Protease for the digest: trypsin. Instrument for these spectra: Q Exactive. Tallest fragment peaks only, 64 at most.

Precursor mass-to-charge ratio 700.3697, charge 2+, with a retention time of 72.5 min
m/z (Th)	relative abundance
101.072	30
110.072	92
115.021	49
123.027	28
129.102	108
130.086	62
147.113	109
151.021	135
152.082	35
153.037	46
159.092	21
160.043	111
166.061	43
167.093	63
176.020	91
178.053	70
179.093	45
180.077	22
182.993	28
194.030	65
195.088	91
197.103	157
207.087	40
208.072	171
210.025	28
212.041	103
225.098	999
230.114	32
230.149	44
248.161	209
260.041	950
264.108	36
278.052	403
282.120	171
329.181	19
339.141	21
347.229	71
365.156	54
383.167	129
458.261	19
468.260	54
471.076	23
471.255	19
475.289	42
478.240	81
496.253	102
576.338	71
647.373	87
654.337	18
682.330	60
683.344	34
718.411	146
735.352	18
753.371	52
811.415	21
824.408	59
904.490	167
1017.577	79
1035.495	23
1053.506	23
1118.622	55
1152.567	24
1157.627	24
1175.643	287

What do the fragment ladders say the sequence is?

Precursor (2+) at m/z 700.3697: neutral mass 1398.725 Da.

We read the y series from the C-terminus, starting from water plus a proton (19.018):
y1 147.113: +128.095 = K
y2 248.161: +101.048 = T
y3 347.229: +99.068 = V
y4 475.289: +128.060 = Q
y5 576.338: +101.049 = T
y6 647.373: +71.035 = A
y7 718.411: +71.038 = A
y8 904.490: +186.079 = W
y9 1017.577: +113.087 = L/I
y10 1118.622: +101.045 = T
y11 1175.643: +57.021 = G
Subtract the last y ion from the whole peptide (MH+): 224.09 = a gap consistent with H + S

In the b series, reading runs from the N-terminus and begins at a proton (1.007):
b2 225.098: +224.091 = a gap consistent with H + S
b3 282.120: +57.022 = G
b4 383.167: +101.047 = T
b5 496.253: +113.086 = L/I
b6 682.330: +186.077 = W
b7 753.371: +71.041 = A
b8 824.408: +71.037 = A
b10 1053.506: +229.098 = a gap consistent with Q + T
The whole peptide (MH+ - H2O) lies 328.22 above the last b ion, matching a gap of unknown composition

Putting the steps together: <224.091>GTLWAATQVTK. This is not a full sequence. Each L may be isoleucine.

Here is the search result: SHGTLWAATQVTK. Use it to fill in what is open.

- SH: calculated 224.091, observed 224.091
Whole peptide: calculated 1398.726 Da, measured 1398.725.

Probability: 99%
Ion assignments: 101.072 imm(Q) | 110.072 imm(H) | 129.102 y1-H2O | 130.086 y1-NH3 | 147.113 y1 | 159.092 imm(W) | 167.093 HG-CO internal | 195.088 HG internal | 197.103 a2 | 207.087 b2-H2O | 225.098 b2 | 230.114 TQ internal | 230.149 y2-H2O | 248.161 y2 | 264.108 b3-H2O | 282.120 b3 | 329.181 TQV internal | 347.229 y3 | 365.156 b4-H2O | 383.167 b4 | 458.261 y4-NH3 | 468.260 a5 | 475.289 y4 | 478.240 b5-H2O | 496.253 b5 | 576.338 y5 | 647.373 y6 | 654.337 a6 | 682.330 b6 | 718.411 y7 | 735.352 b7-H2O | 753.371 b7 | 824.408 b8 | 904.490 y8 | 1017.577 y9 | 1035.495 b10-H2O | 1053.506 b10 | 1118.622 y10 | 1157.627 y11-H2O | 1175.643 y11